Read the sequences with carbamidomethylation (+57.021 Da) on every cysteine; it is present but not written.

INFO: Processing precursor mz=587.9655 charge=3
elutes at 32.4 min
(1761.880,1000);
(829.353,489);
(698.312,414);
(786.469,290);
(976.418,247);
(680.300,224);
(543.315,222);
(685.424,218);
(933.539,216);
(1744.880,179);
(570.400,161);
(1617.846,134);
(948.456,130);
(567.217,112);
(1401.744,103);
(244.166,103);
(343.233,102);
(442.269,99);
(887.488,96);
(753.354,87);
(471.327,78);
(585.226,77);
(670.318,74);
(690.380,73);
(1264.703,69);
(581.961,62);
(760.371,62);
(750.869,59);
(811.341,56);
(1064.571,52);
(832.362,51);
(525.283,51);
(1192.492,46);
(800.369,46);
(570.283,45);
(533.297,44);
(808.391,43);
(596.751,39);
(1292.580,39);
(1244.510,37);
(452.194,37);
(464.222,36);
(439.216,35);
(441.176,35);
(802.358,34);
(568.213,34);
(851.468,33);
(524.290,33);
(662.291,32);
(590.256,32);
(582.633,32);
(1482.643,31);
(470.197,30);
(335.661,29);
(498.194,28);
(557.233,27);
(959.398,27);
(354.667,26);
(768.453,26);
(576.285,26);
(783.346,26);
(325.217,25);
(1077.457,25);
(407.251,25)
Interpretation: GSDTHSLMFTDVKVPK (99%)
PTMs: none; Calculated mass: 1760.8767 Da; Intensity explained: 74%; Backbone bonds with an ion: 13 of 15; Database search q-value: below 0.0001; Source protein: Cyclohex-1-ene-1-carbonyl-CoA dehydrogenase (SAMN05444388_103441, A0A1M5LF86); Residues: 206-221; Neutral mass: 1760.875 Da; Order not fixed by the main ion series: G1-S2, D3-T4
Fragment ions:
mz,ion
244.166,y(2)
343.233,y(3)
471.327,y(4)
570.400,y(5)
685.424,y(6)
786.469,y(7)
933.539,y(8)
1064.571,y(9)
1264.703,y(11)
1401.744,y(12)
1617.846,y(14)
498.194,b(5)
585.226,b(6)
698.312,b(7)
829.353,b(8)
976.418,b(9)
1077.457,b(10)
1192.492,b(11)
596.751,b(11)^2
808.391,b(15)^2
768.453,y(7)-H2O
524.290,y(9)-NH3^2
567.217,b(6)-H2O
680.300,b(7)-H2O
811.341,b(8)-H2O
750.869,b(14)-H2O^2
470.197,a(5)
557.233,a(6)
670.318,a(7)
581.961,precursor-H2O^3
1761.880,precursor
441.176,int SDTH
442.269,int DVKV

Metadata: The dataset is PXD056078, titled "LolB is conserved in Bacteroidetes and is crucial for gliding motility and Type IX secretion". Derived from Flavobacterium johnsoniae. The protein sample was treated with trypsin for digestion. Which instrument? timsTOF Pro.